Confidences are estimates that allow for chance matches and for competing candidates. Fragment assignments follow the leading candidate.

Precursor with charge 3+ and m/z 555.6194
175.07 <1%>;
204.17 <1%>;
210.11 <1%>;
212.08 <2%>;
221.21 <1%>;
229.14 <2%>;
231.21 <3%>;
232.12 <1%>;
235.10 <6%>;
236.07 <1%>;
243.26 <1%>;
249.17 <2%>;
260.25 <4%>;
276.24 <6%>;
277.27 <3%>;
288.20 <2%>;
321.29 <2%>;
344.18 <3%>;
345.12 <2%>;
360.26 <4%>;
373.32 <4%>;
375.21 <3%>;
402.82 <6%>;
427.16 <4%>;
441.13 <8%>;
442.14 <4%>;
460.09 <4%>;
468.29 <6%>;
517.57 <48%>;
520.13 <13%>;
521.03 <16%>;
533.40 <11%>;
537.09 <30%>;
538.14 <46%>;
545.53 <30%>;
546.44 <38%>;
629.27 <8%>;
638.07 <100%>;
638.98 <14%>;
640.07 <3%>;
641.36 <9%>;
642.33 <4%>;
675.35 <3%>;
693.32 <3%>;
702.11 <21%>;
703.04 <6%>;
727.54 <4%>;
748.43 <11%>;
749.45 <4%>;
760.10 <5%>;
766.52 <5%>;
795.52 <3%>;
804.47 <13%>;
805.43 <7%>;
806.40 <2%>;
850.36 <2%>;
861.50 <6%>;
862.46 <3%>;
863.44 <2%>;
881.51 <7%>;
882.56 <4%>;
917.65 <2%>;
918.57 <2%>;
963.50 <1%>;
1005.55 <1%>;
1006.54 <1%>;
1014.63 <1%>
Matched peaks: 360.26 is y3; 641.36 is y5; 804.47 is y6; 402.82 is y6++; 638.07 is y10++; 702.11 is y11++; 517.57 is y12+++; 748.43 is b6; 861.50 is b7; 760.10 is b12++; 373.32 is b3-H2O; 235.10 is a2; 629.27 is y10-H2O++ or y10-NH3++; 642.33 is y5 iso1; 749.45 is b6 iso1; 805.43 is y6 iso1; 862.46 is b7 iso1
Candidates, best first:
  DFKPPYIYSH[Carbamidomethyl]VNK - moderate
Neutral mass: 1663.836 Da

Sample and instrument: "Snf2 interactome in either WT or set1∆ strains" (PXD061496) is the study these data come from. The sample was sourced from Saccharomyces cerevisiae. Sample conditions: material: Snf2-GFP affinity purification; extract: GFP nanobody pull-down, in-gel trypsin digest. Cleaved with trypsin. MS/MS acquired on Orbitrap Fusion. MS2 resolution: low (0.5 m/z tolerance).